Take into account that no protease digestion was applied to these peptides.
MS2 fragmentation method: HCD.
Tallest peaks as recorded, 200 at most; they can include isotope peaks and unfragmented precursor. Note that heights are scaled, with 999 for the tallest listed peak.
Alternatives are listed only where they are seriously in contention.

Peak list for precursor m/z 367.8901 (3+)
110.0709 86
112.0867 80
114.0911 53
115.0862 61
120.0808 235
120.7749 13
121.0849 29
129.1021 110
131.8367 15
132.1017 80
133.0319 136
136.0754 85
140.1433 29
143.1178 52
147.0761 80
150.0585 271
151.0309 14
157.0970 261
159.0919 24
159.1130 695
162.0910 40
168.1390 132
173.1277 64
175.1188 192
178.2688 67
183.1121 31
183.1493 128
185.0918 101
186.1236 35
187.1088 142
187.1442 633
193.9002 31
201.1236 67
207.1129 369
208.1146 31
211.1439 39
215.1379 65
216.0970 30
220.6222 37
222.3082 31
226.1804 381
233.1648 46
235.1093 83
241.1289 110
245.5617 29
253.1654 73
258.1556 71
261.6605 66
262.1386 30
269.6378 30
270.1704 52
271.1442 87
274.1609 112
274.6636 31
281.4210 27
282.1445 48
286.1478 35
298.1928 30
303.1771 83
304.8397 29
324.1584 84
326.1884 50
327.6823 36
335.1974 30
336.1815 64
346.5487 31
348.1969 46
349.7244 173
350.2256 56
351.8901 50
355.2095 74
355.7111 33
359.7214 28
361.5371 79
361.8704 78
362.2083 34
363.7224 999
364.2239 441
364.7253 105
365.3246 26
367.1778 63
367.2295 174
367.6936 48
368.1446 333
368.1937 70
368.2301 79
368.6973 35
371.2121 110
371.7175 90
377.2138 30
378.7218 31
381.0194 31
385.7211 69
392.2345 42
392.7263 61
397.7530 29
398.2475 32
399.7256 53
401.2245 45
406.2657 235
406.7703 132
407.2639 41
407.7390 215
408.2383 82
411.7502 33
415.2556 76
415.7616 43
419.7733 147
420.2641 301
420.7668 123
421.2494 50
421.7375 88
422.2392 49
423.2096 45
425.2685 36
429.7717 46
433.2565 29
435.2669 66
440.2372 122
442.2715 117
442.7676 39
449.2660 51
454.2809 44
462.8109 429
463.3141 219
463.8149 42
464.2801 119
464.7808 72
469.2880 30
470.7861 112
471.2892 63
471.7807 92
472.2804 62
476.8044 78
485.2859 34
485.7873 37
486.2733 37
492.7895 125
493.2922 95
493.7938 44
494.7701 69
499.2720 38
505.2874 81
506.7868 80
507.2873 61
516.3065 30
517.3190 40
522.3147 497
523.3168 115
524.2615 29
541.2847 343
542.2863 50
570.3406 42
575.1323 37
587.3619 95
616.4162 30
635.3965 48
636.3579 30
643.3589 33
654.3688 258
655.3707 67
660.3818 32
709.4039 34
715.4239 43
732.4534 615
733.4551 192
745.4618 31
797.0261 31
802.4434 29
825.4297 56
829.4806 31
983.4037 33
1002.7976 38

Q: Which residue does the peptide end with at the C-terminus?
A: Methionine, symbol M.

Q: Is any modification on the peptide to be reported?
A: Modifications to report: none.

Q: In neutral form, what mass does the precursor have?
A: 1100.648 Da, where the mass equals 3 times (m/z − 1.00728).

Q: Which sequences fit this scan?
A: TRLAQRLIM
ID confidence: firm, 99%
Runners-up: -

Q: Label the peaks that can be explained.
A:
112.0867,R-NH3 immonium
150.0585,y1
186.1236,b3^2
241.1289,b2-NH3
258.1556,b2
355.2095,b6-NH3^2
355.7111,b6-NH3^2 M+1
363.7224,b6^2
364.2239,b6^2 M+1
364.7253,b6^2 M+2
411.7502,b7-NH3^2
420.2641,b7^2
420.7668,b7^2 M+1
476.8044,b8^2
570.3406,b5
643.3589,y5-NH3
660.3818,y5
709.4039,b6-NH3

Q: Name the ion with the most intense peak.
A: Identity of m/z 363.7224: b6^2 - the first 6 residues (TRLAQR), charge 2+.

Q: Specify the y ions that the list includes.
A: y1 and y5.